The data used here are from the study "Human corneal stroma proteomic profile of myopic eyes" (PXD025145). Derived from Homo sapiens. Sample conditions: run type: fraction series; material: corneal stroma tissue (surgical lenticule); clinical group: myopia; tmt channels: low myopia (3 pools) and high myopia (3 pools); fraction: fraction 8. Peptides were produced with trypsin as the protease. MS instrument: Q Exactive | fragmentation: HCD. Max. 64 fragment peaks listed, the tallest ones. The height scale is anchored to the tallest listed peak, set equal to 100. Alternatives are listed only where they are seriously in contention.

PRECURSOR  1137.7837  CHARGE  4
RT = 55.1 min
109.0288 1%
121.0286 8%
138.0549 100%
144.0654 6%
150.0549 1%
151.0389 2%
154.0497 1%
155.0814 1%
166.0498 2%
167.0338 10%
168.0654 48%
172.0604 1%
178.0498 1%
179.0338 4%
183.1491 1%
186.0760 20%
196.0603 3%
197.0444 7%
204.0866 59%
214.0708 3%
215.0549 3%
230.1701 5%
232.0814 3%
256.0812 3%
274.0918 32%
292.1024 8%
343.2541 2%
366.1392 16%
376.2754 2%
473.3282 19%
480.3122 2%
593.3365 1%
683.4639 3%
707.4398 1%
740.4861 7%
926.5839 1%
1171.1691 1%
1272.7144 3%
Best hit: [+229.1629]-LHINHNN[+2204.7724]LTESVGPLPK[+229.1629] selected as M+2 (prob. 90%)
PTMs: a TMT 6/10/11-plex tag on the N-terminus, an N-glycan of composition HexNAc4Hex5NeuAc2 on N7 and a TMT 6/10/11-plex tag on K17; Molecular formula: C183[13C]8H311N33[15N]2O90; Calculated mass: 4545.1044 Da; Intensity explained: 86%; Organism: Homo sapiens; Precursor neutral mass: 4547.106 Da (M+2 peak); Order taken from the database: I3-N4, H5-L8, T9-E10, S11-V12, P14-L15
Peaks accounted for: 138.0549 ox HexNAc fragment; 144.0654 ox HexNAc fragment; 155.0814 internal GP; 168.0654 ox HexNAc-2H2O; 186.0760 ox HexNAc-H2O; 204.0866 ox HexNAc; 230.1701 whole tag; 274.0918 ox NeuAc-H2O; 292.1024 ox NeuAc; 343.2541 b1; 366.1392 ox HexHexNAc; 376.2754 y1; 473.3282 y2; 480.3122 b2; 593.3365 b8^2+; 683.4639 y4; 707.4398 b4; 740.4861 y5; 926.5839 y7; 1171.1691 Y0^2+; 1272.7144 Y1^2+